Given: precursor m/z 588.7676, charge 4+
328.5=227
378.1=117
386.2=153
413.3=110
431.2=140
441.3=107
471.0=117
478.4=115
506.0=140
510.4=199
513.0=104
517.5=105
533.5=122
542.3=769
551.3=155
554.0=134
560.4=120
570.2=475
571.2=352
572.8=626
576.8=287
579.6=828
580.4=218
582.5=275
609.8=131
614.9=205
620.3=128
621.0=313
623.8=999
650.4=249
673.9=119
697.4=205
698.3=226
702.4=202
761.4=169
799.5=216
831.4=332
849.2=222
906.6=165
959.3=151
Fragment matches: y6 at 702.4, y7 at 831.4, y8 at 959.3, y9++ at 554.0, y13++ at 799.5, y14++ at 849.2, y15++ at 906.6, y16+++ at 650.4, b5++ at 328.5, b6++ at 378.1, b8++ at 478.4, b9++ at 542.3, b10++ at 623.8, b11++ at 697.4, b12++ at 761.4, b3-H2O at 386.2, y13+++ or b9-H2O++ at 533.5
Best hit: HEHHDVAEQYFQESM(ox)AHLK 98%
Modifications: oxidation on M15
Chemical formula: C102H146N30O33S
Error: +1.0 ppm
Matched intensity: 45%
Bonds covered: 10 of 18
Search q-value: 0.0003

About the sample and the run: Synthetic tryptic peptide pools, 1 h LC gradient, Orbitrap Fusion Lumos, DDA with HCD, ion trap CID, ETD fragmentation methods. Recorded for this sample: run type: standard; material: synthetic tryptic peptide pool. Dissociation method: CID. Fragment m/z values are accurate only to about 0.5. Material: synthetic peptides.